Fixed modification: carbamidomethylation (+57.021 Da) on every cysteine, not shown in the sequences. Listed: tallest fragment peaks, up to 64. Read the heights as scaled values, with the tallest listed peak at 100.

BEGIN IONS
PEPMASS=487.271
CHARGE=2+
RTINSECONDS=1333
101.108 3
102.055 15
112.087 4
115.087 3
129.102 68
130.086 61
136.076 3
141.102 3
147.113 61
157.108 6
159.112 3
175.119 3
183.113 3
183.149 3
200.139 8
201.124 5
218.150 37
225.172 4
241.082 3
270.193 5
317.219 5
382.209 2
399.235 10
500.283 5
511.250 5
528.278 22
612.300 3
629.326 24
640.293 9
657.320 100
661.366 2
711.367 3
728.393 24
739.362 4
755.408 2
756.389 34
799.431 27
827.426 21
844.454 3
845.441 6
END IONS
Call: RIEEEVAK - 99%
Mods: none; Order not fixed by the main ion series: R1-I2
Fragment ions: 147.113 [y1] | 218.150 [y2] | 317.219 [y3] | 270.193 [b2] | 399.235 [b3] | 528.278 [b4] | 657.320 [b5] | 756.389 [b6] | 827.426 [b7] | 129.102 [y1-H2O] | 130.086 [y1-NH3] | 200.139 [y2-H2O] | 201.124 [y2-NH3] | 382.209 [b3-NH3] | 511.250 [b4-NH3] | 640.293 [b5-NH3] | 739.362 [b6-NH3] | 500.283 [a4] | 629.326 [a5] | 728.393 [a6] | 799.431 [a7] | 101.108 [imm K] | 102.055 [imm E] | 112.087 [imm R-NH3]

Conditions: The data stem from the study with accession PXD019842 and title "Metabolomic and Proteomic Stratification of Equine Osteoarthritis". The sample is from Equus caballus. The sample: material: synovial fluid; extract: ProteoMiner depleted. Peptides were generated by digestion with trypsin. The measurements were made on Q Exactive.